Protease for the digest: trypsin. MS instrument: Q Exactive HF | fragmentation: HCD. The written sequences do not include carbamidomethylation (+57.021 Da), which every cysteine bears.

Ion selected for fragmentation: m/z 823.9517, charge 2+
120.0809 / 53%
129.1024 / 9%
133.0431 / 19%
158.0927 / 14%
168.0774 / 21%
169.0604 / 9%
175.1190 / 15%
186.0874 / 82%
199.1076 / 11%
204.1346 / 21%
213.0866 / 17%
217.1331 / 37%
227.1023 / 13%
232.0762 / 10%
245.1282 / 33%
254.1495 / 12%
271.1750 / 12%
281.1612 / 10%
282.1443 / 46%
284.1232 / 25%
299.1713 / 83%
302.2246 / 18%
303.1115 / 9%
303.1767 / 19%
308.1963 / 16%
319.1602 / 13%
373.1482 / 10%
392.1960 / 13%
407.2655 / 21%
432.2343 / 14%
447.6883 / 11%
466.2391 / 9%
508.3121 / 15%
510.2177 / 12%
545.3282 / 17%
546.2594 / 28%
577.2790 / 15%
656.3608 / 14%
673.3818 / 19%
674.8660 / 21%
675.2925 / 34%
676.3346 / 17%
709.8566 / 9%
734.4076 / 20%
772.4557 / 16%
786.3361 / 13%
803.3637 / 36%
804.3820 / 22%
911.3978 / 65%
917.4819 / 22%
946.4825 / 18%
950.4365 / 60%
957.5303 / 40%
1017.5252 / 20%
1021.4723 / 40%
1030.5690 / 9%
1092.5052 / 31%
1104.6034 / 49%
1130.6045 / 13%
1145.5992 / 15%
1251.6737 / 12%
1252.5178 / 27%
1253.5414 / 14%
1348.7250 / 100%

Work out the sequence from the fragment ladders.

With m/z 823.9517 and charge 2+, the precursor has a neutral mass of 1645.889 Da.

y ladder, read from the C-terminal end, beginning with water plus a proton (19.018):
y2 204.1346: +185.1168 = possibly G + K
y3 319.1602: +115.0256 = D
y5 545.3282: +226.1680 = maybe L/I + L/I
y6 673.3818: +128.0536 = Q
y7 772.4557: +99.0739 = V
y9 957.5303: +185.0746 = possibly A + N, or G + Q
y10 1104.6034: +147.0731 = F
y11 1251.6737: +147.0703 = F
y12 1348.7250: +97.0513 = P
Step from the final y ion to the whole peptide (MH+): 298.17 = an open gap

b ladder from the N-terminus, baseline proton = 1.007:
b2 186.0874: +185.0801 = possibly A + N, or G + Q
b3 299.1713: +113.0839 = L/I

Putting the steps together: (185.0801 Da)LPFF(185.0746 Da)VQ(226.1680 Da)D(185.1168 Da). This is not a full sequence. Any L could be I.

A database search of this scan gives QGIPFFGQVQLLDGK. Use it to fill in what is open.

185.0801: QG, 185.080 by calculation
185.0746: GQ, 185.080 by calculation
226.1680: LL, 226.168 by calculation
185.1168: GK, 185.116 by calculation
The whole peptide comes to 1645.883 Da, against 1645.889 measured.

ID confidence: almost certain
Fragment assignments: imm F 120.08; y1-H2O 129.10; a2 158.09; b2-H2O 168.08; b2-NH3 169.06; b2 186.09; y2 204.13; internal-PF-CO 217.13; internal-PF 245.13; a3 271.18; b3-H2O 281.16; b3-NH3 282.14; b3 299.17; y3 319.16; internal-PFF 392.20; y5 545.33; internal-PFFGQ 577.28; y6-NH3 656.36; y6 673.38; y12++ 674.87; y7 772.46; y9 957.53; y10 1104.60; y11 1251.67; y12 1348.73
Looks chimeric with: HKDDNPGFPPLVTPEPDALCAAFQENEQR/4 at m/z 823.89, with y1 175.12; y2 303.18; y4 546.26; y6 803.36; b8 911.40; y7 950.44; y8 1021.47; y9 1092.51